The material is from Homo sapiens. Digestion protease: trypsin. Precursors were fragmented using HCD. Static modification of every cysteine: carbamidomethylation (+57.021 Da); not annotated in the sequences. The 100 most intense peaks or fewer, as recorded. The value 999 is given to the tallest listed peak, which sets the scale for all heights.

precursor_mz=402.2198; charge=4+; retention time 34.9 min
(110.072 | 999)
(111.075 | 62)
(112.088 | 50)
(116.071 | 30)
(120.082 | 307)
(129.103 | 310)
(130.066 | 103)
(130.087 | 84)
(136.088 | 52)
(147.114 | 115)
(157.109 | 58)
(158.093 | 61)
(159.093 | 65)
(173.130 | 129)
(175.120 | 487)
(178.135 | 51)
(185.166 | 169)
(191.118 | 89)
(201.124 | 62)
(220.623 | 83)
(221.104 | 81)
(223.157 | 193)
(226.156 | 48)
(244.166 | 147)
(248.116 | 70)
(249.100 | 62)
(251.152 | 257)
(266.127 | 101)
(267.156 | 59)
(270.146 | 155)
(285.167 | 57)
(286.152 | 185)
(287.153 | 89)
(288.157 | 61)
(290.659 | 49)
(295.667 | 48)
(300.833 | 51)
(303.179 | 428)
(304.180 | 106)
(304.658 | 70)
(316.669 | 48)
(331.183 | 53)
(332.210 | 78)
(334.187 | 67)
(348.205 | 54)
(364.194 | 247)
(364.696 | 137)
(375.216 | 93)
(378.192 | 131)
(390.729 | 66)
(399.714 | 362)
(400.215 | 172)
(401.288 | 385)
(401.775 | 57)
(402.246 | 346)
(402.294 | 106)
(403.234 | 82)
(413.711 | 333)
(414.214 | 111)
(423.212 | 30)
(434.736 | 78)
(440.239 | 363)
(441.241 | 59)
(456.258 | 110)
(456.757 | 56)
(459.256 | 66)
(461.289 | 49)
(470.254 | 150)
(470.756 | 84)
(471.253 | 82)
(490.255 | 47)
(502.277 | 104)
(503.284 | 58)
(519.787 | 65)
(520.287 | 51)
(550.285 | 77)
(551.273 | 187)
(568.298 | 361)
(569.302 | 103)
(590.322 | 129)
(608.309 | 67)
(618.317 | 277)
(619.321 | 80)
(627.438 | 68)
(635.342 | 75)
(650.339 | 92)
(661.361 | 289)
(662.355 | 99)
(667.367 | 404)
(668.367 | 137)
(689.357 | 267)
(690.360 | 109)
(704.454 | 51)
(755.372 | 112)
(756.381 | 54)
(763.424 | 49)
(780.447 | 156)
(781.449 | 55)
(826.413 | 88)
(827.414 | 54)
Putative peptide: AFRWGAHLVQHQR
How sure: near certain
Modifications: none
Chemical formula: C73H108N26O16
Monoisotopic mass: 1604.8437 Da
Precursor mass error: +4.0 ppm
Intensity explained: 60%
Bonds covered: 9 of 12
Protein match: Zinc finger protein 232 (ZNF232, Q9UNY5)
Precursor neutral mass: 1604.850 Da
Order not shown by the fragments: A1-R3, W4-G5
Matched peaks: 110.072 imm. H, 111.075 imm. H 13C, 112.088 imm. R-NH3, 120.082 imm. F, 157.109 y1-H2O, 158.093 y1-NH3, 159.093 imm. W, 175.120 y1, 191.118 a2, 220.623 y3++, 223.157 int. HL-CO, 251.152 int. HL, 266.127 int. QH, 285.167 y2-H2O, 286.152 y2-NH3, 303.179 y2, 304.180 int. FR, 334.187 y5++, 375.216 b3, 390.729 y6++, 413.711 b7++, 414.214 b7++ 13C, 423.212 y3-NH3, 440.239 y3, 441.241 y3 13C, 459.256 y7++, 470.254 b8++, 470.756 b8++ 13C, 471.253 b8++ 13C2, 490.255 int. FRW, 519.787 b9++, 520.287 b9++ 13C, 550.285 y4-H2O, 551.273 y4-NH3, 568.298 y4, 569.302 y4 13C, 590.322 a5, 618.317 b5, 619.321 b5 13C, 650.339 y5-NH3, 661.361 a6, 667.367 y5, 668.367 y5 13C, 689.357 b6, 690.360 b6 13C, 763.424 y6-NH3, 780.447 y6, 781.449 y6 13C, 826.413 b7, 827.414 b7 13C